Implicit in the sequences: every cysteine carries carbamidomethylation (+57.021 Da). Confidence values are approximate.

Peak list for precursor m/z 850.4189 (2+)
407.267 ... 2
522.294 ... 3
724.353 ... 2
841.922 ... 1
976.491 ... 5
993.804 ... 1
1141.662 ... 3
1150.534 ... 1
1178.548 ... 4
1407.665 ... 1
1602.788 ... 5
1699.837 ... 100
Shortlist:
* PPVLDSDGSFFLYSR, 0.90
Modified residues: none
Chemical formula: C79H114N18O24
Cleavages seen: 4 of 14
From protein: Immunoglobulin heavy constant gamma 4 (IGHG4, P01861)
Organism: Homo sapiens
Specificity: one end was not made by the enzyme
Fragment assignments: 976.491 is y8; 1178.548 is y10 +SD; 1602.788 is y14; 407.267 is b4; 522.294 is b5 +D; 724.353 is b7 +SD; 1699.837 is precursor

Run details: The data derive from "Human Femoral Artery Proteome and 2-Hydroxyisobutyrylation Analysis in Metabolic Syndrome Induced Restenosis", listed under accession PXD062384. The origin of the sample is Homo sapiens. The digest was prepared with trypsin. The experiment used timsTOF Pro as its mass spectrometer. Fragments with a clear isotope pattern were recalculated as singly charged ions.